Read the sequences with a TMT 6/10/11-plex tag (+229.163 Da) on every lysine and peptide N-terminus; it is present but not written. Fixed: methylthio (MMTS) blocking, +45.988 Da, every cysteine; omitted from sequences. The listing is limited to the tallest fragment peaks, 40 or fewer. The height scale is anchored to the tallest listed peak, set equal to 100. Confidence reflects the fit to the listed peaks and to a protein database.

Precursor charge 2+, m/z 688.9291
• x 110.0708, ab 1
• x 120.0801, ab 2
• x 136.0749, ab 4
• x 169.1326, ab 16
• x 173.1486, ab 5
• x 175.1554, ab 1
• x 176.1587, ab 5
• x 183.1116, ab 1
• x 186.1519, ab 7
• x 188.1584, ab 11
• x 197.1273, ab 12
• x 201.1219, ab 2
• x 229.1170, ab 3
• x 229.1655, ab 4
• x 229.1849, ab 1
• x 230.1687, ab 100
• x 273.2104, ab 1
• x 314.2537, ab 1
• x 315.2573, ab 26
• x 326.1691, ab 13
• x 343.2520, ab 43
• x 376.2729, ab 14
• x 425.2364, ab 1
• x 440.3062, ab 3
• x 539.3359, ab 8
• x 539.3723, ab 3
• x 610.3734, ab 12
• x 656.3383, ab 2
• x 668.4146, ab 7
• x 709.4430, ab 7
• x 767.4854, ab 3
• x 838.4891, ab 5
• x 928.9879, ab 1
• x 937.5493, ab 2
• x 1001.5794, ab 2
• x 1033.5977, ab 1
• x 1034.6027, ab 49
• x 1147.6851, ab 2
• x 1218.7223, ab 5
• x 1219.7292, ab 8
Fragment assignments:
* 376.2729 = y1 +K
* 539.3359 = y2 +Y
* 610.3734 = y3 +A
* 709.4430 = y4 +V
* 838.4891 = y5 +E
* 937.5493 = y6 +V
* 1034.6027 = y7 +P
* 343.2520 = b1 +L
* 440.3062 = b2 +P
* 539.3723 = b3 +V
* 668.4146 = b4 +E
* 767.4854 = b5 +V
* 1001.5794 = b7 +AY
* 315.2573 = a1
* 169.1326 = int PV-CO
* 197.1273 = int PV
* 201.1219 = int VE-CO
* 229.1170 = int VE
* 326.1691 = int PVE
* 425.2364 = int PVEV
* 136.0749 = imm. Y
* 230.1687 = cleaved tag
Proposed peptide: LPVEVAYK
Conf.: very strong, 99%
Not ruled out: none
Modifications: only the fixed ones
Mass error: -3.2 ppm
Intensity explained: 85%
Precursor neutral mass: 1375.844 Da
Stretches of unproven order: none

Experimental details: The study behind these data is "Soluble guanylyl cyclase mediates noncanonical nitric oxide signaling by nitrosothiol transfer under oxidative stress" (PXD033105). The study's record names Mus musculus and Rattus norvegicus. The digestion used trypsin. Instrument used: Q Exactive HF.